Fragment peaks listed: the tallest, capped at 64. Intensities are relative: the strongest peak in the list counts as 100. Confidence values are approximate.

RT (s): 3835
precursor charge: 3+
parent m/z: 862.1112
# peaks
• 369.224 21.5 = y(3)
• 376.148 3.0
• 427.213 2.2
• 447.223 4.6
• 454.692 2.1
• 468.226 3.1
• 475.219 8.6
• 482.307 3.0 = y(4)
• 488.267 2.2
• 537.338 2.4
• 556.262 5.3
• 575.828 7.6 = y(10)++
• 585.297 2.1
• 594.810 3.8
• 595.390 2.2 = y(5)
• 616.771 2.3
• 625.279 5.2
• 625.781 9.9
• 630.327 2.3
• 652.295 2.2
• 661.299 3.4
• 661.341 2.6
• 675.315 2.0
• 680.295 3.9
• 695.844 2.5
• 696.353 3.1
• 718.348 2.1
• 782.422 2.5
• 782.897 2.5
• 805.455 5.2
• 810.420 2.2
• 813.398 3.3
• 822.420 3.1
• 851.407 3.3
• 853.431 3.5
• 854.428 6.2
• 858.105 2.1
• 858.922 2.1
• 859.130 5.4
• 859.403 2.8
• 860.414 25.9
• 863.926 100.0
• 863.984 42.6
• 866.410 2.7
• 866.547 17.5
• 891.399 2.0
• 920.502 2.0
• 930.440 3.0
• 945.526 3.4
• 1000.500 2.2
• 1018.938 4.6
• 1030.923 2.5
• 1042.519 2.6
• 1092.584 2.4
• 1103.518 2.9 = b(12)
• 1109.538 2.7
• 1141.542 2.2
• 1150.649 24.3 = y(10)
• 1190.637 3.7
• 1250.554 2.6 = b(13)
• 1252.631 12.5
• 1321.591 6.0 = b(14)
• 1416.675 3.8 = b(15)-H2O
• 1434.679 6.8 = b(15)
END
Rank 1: VSLGSSGEGDTIM[Oxidation]ALPSELEIIPPR - fairly confident
Modifications: oxidation on M13; Monoisotopic mass: 2583.3102 Da; Mass error: +0.6 ppm; Bonds covered: 7 of 24; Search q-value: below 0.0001; Protein match: Putative transcription elongation factor SPT5 homolog 1 (At4g08350, Q9STN3); Position in protein: 966-990; Organism: Arabidopsis thaliana; Measured neutral mass: 2583.312 Da; Residues whose order the peaks leave open: V1-I12, P16-E20, P23-R25

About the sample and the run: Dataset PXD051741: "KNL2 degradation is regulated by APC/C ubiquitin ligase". Organism(s): Arabidopsis thaliana. Conditions of this sample: extract: IgG bead affinity purification, in-gel tryptic digest. Digestion was done with trypsin. The instrument used was maXis.